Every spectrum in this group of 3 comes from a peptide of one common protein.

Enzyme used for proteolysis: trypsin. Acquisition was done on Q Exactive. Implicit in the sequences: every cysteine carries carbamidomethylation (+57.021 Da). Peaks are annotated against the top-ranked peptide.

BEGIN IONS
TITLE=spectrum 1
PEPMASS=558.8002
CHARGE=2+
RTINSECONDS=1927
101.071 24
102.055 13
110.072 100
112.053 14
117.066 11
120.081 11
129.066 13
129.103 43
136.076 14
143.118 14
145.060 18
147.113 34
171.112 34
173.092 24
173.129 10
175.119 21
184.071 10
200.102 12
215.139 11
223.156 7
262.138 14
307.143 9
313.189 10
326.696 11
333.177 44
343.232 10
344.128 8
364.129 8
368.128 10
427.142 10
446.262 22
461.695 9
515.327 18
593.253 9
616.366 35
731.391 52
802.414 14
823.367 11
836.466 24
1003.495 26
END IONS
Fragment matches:
147.11 → y1+ +K
262.14 → y2+ +D
333.18 → y3+ +A
446.26 → y4+ +I
616.37 → y6+ +GI
731.39 → y7+ +D
1003.50 → y11+
171.11 → b2+ +IG
129.10 → y1-H2O+
143.12 → a2+
Best match: IGSGADGIIADK
Estimated probability: 99%

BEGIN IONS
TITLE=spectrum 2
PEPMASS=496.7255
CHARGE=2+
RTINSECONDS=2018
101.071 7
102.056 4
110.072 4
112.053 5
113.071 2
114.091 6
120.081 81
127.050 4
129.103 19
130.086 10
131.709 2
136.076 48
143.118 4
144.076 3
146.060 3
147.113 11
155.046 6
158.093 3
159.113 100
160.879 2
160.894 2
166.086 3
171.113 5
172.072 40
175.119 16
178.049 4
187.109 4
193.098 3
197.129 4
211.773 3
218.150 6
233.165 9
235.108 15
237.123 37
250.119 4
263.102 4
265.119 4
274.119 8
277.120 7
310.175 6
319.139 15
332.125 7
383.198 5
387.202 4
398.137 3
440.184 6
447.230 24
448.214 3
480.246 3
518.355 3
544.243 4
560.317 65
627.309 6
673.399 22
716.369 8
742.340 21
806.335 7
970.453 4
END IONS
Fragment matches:
147.11 → y1+ +K
310.18 → y2+ +Y
544.24 → y4+ +SM(ox)
806.34 → y6+ +DF
187.11 → b2+ +SV
129.10 → y1-H2O+
130.09 → y1-NH3+
440.18 → y3-NH3+
480.25 → y4-CH4SO+
627.31 → y5-CH4SO+
742.34 → y6-CH4SO+
159.11 → a2+
398.14 → internal SM(ox)Y
120.08 → Imm-F
136.08 → Imm-Y
Best match: SVDFSM(ox)YK
Estimated probability: 90%

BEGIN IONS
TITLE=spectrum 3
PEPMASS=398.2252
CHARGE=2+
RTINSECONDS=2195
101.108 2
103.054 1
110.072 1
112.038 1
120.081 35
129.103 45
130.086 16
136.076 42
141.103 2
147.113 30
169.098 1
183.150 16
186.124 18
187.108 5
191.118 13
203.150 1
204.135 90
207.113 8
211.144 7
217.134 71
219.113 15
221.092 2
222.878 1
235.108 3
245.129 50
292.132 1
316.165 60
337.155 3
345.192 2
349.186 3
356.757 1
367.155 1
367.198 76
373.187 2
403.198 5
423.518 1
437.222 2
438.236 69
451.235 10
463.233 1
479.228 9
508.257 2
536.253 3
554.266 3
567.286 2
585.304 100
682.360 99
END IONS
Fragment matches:
147.11 → y1+ +K
204.14 → y2+ +G
367.20 → y3+ +Y
438.24 → y4+ +A
585.30 → y5+ +F
682.36 → y6+ +P
211.14 → b2+ +LP
129.10 → y1-H2O+
130.09 → y1-NH3+
186.12 → y2-H2O+
187.11 → y2-NH3+
349.19 → y3-H2O+
183.15 → a2+
191.12 → internal FA-CO
207.11 → internal AY-CO
217.13 → internal PF-CO
219.11 → internal FA
221.09 → internal YG
235.11 → internal AY
245.13 → internal PF
292.13 → internal AYG
316.17 → internal PFA
479.23 → internal PFAY
536.25 → internal PFAYG
101.11 → Imm-K
120.08 → Imm-F
136.08 → Imm-Y
Best match: LPFAYGK
Estimated probability: 99%

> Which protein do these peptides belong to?
Lipoprotein (TPE_2796, S6A2D3, Treponema pedis).

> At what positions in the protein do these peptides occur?
IGSGADGIIADK (63-74), SVDFSMYK (96-103), LPFAYGK (104-110).

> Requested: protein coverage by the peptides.
27 out of 198 residues (14%).